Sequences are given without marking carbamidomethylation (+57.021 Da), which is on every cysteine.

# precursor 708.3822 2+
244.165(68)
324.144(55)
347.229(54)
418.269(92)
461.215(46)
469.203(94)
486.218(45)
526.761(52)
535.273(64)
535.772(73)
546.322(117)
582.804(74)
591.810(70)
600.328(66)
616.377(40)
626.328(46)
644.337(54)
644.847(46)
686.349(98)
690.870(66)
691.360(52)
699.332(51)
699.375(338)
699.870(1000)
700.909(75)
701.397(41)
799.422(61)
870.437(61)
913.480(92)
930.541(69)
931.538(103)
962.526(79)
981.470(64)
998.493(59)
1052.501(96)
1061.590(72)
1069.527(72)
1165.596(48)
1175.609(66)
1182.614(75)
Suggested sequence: QLEDLRDQALSK (prob. 99%)
Chemical formula: C59H102N18O22 | Mass error: +5.8 ppm | Cleavages seen: 6 of 11 | Measured neutral mass: 1414.750 Da | Specificity: one end was not made by the enzyme
Peak identities: y3 (347.229), y4 (418.269), b4 (486.218), b9-NH3++ (526.761), b9++ (535.273), b9++ isotope (535.772), y5 (546.322), b10-H2O++ (582.804), b10++ (591.810), b11-H2O++ (626.328), y11++ (644.337), prec-H2O++ (699.375), prec-NH3++ (699.870), b7 (870.437), y8 (930.541), b8-NH3 (981.470), b8 (998.493), b9-NH3 (1052.501), b9 (1069.527), b10-NH3 (1165.596), b10 (1182.614)

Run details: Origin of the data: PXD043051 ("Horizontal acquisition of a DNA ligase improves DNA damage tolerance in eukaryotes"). Sampled organism(s): Adineta vaga. The sample: material: whole animal soluble protein extract. Protease for the digest: trypsin. Spectra were acquired on timsTOF Pro.